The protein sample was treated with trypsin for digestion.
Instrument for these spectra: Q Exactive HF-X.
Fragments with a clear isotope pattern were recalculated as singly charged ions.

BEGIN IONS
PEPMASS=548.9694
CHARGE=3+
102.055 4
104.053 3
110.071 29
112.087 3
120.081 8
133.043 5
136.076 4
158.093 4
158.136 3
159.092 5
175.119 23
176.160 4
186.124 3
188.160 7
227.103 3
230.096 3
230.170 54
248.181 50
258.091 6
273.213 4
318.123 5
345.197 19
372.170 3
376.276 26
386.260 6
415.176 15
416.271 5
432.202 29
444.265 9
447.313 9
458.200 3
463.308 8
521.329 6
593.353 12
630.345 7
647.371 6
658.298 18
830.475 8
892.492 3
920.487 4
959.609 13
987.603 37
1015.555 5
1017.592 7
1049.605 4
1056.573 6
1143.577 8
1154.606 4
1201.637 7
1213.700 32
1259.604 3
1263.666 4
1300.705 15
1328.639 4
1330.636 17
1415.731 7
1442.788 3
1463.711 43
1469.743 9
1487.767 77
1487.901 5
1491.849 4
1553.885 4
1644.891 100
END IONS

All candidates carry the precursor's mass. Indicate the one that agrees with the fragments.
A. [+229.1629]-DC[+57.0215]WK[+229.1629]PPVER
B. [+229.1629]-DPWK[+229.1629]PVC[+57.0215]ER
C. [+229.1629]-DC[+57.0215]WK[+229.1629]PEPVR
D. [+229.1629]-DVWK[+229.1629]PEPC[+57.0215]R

D
A count of matched b and y ions gives 3 for A, 3 for B, 4 for C and 11 for D.

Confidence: secure
Fragment annotation:
175.119	y1
432.202	y3
658.298	y5
1015.555	y6
1201.637	y7
1300.705	y8
345.197	b1
444.265	b2
630.345	b3
987.603	b4
1213.700	b6
158.093	y1-NH3
318.123	y2-NH3
415.176	y3-NH3
647.371	b7-NH3^2
416.271	a2
959.609	a4
1644.891	parent
102.055	immonium E
112.087	immonium R-NH3
133.043	immonium C(cam)
159.092	immonium W
230.170	intact tag